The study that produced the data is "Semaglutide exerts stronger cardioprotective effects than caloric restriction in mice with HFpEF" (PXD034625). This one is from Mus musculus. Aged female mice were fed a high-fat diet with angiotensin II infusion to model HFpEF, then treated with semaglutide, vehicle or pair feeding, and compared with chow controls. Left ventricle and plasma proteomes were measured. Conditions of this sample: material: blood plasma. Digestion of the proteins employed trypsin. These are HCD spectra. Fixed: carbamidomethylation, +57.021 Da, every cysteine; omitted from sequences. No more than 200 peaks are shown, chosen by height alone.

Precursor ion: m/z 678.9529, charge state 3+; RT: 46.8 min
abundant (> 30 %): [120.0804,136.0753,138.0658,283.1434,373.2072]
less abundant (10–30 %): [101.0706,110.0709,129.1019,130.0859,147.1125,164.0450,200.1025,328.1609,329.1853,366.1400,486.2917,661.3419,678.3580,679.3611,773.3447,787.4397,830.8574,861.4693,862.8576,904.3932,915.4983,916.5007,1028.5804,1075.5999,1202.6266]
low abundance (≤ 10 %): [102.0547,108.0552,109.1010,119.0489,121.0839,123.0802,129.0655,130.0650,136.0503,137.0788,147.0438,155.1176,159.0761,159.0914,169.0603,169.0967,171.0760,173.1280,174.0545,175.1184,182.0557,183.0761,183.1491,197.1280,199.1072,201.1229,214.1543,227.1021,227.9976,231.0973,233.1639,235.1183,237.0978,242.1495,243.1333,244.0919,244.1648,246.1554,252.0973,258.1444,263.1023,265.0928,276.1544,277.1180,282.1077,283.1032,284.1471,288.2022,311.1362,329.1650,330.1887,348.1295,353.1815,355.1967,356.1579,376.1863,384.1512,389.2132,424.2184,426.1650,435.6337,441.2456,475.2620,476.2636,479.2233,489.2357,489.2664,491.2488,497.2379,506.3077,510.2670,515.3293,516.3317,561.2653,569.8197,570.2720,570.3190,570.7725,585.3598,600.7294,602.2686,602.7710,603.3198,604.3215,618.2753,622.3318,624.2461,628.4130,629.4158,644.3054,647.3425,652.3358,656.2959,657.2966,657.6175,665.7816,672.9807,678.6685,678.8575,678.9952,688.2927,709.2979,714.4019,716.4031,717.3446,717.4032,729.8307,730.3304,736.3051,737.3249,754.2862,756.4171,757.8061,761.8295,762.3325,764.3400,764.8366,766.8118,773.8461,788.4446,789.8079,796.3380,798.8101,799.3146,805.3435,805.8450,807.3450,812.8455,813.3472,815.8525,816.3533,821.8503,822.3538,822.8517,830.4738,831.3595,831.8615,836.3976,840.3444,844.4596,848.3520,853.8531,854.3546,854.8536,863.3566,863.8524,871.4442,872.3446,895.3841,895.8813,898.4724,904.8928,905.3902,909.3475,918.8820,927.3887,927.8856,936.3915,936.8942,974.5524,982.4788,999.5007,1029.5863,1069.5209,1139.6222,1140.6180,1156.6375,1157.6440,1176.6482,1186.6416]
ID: no reliable match